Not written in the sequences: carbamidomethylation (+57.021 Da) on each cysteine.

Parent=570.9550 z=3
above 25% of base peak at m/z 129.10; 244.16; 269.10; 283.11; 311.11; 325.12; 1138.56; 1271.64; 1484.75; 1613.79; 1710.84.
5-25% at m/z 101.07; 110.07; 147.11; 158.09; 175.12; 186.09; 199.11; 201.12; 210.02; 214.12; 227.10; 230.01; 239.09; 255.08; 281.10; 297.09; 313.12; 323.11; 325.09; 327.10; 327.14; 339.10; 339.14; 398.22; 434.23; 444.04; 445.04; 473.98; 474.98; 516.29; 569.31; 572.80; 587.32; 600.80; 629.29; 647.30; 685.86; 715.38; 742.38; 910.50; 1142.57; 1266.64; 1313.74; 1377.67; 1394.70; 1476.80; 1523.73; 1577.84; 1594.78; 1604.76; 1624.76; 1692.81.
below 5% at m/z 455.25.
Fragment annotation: 175.12 is y1 +R | 742.38 is y8 | 600.80 is y13 2+ | 1271.64 is y14 +A | 685.86 is y15 2+ +V | 1484.75 is y16 +N | 1613.79 is y17 +E | 227.10 is b2 +PE | 158.09 is y1-NH3 | 199.11 is a2 | 1710.84 is prec
Rank 1: PENVASRSGAPTAGPGSR
Confidence: 90%
Mods: none
Elemental formula: C69H115N25O26
Monoisotopic mass: 1709.8445 Da
Error: -0.8 ppm
Backbone bonds with an ion: 7 of 17
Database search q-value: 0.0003
Organism: Mus musculus
Neutral mass: 1709.843 Da
Order not fixed by the main ion series: S6-A10, P11-S17

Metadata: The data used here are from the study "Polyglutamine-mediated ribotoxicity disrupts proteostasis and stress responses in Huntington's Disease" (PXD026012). The study covers Homo sapiens and Mus musculus. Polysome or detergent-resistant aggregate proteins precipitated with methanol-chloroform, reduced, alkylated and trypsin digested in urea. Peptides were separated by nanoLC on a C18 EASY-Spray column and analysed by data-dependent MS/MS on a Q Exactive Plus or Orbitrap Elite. Sample details: method: HCD, Orbitrap MS/MS peak list (MaxQuant). The proteins were cleaved with trypsin. Where isotope peaks gave a fragment's charge, it was converted to its singly charged m/z.